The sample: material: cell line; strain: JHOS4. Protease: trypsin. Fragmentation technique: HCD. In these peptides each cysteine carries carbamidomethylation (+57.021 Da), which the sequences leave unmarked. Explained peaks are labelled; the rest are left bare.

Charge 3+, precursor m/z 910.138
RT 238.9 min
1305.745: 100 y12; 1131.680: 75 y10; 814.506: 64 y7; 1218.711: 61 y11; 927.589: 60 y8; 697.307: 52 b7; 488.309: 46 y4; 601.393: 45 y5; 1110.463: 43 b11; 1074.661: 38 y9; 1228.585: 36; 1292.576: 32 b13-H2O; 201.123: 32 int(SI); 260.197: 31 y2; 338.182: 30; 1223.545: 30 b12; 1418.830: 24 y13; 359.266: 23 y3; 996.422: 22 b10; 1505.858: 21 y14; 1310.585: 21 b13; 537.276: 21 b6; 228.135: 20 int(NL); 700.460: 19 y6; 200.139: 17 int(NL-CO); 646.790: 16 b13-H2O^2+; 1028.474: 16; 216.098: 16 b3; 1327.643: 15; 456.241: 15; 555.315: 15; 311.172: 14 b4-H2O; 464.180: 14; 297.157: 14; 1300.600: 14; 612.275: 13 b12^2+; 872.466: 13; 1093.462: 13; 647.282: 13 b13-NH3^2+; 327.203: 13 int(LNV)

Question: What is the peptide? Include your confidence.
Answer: GASIAHCPN[+0.9840]SNLSLSSGFLNVLEVLK
Confidence: high, 90%
Not ruled out: GASIAHCPNSN[+0.9840]LSLSSGFLNVLEVLK, very low, 10%

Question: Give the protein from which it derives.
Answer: Guanine deaminase (GDA, Q9Y2T3), residues 295 to 320.

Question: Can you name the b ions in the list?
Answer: b3, b6, b7, b10, b11, b12 and b13.